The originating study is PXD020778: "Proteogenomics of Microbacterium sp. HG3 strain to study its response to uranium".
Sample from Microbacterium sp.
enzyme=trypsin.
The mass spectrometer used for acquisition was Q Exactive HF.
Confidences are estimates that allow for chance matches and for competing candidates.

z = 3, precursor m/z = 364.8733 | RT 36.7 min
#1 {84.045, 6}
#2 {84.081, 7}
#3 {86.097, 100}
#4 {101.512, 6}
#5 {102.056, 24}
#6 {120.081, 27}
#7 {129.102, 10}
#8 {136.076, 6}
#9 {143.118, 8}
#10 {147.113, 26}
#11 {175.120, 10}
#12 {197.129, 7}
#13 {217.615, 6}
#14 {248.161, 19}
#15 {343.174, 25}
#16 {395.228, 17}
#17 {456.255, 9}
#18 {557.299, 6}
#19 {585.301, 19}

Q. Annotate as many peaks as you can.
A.
147.113 → y1 +K
248.161 → y2 +T
395.228 → y3 +F
343.174 → b3 +REG
456.255 → b4 +L
585.301 → b5 +E
129.102 → y1-H2O
84.045 → imm E-H2O
84.081 → imm K-NH3
86.097 → imm L/I
102.056 → imm E
120.081 → imm F

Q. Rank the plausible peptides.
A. REGLEIFTK
Probability correct: 99%

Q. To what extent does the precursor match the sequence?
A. Calculation gives m/z 364.8731, hence an error of +0.5 ppm.

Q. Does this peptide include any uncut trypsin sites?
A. Uncut after R1; total 1.

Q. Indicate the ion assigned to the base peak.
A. At m/z 86.097: imm L/I, corresponding to the immonium ion of leucine or isoleucine.